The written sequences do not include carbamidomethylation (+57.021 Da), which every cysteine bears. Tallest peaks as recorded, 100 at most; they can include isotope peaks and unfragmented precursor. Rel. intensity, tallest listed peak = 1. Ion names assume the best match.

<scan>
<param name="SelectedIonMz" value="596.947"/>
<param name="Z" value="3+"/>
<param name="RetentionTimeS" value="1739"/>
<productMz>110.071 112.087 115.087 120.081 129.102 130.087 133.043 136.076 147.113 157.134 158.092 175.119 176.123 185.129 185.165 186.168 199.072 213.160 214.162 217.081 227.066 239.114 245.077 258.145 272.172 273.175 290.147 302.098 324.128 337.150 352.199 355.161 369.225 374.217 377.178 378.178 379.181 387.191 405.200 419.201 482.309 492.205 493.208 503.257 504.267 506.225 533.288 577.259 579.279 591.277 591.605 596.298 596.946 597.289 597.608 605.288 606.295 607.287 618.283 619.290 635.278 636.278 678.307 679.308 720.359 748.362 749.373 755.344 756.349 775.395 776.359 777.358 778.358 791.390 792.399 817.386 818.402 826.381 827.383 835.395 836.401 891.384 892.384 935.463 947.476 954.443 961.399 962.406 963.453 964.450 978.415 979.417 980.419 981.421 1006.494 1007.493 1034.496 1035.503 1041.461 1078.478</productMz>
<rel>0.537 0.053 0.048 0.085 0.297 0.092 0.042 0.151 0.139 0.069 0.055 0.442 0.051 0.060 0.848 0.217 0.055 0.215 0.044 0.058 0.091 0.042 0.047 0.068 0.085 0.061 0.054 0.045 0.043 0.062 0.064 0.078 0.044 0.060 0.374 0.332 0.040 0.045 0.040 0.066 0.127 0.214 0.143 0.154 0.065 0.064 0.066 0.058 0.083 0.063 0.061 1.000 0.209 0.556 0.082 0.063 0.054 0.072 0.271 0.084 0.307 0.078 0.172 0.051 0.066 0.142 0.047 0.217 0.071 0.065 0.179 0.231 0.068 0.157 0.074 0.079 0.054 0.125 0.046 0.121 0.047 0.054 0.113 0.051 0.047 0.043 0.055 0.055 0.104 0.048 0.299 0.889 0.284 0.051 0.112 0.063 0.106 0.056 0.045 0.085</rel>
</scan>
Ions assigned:
110.071  imm(H)
112.087  imm(R-17)
120.081  imm(F)
158.092  y1-17
175.119  y1
176.123  y1 iso1
324.128  int. AHD
374.217  y3
419.201  b3
503.257  y4
591.277  p-17^3+
596.946  p^3+
607.287  a5
618.283  y5
619.290  y5 iso1
635.278  b5
636.278  b5 iso1
748.362  b6
755.344  y6
756.349  y6 iso1
817.386  b7-18
826.381  y7
827.383  y7 iso1
835.395  b7
836.401  b7 iso1
935.463  a8
954.443  y8
963.453  b8
964.450  b8 iso1
1006.494  a9
1007.493  a9 iso1
1034.496  b9
1035.503  b9 iso1
1041.461  y9
Candidates, best first:
1) RFDSELSQAHDEAQR	0.99
Modifications: none | Molecular formula: C73H113N25O28 | Explained intensity: 30% | Cleavages seen: 10 of 14 | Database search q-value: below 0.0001 | Protein: Myosin XVIIIA (MYO18A, A0A5F9D4G0) | Protein positions: 1461-1475 | Species: Oryctolagus cuniculus | Precursor neutral mass: 1787.819 Da

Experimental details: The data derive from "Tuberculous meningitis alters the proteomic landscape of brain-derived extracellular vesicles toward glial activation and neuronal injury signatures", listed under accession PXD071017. The sample material stems from Oryctolagus cuniculus. Brain tissue EVs isolated by differential centrifugation and size exclusion chromatography; SDS solubilization, trypsin/LysC digestion, C18 desalting; nanoLC-MS/MS on Orbitrap Exploris 240, 110 min gradient, label-free. Experimental condition: material: brain-derived extracellular vesicles. The digest was prepared with trypsin. The spectra were recorded on Orbitrap Exploris 240.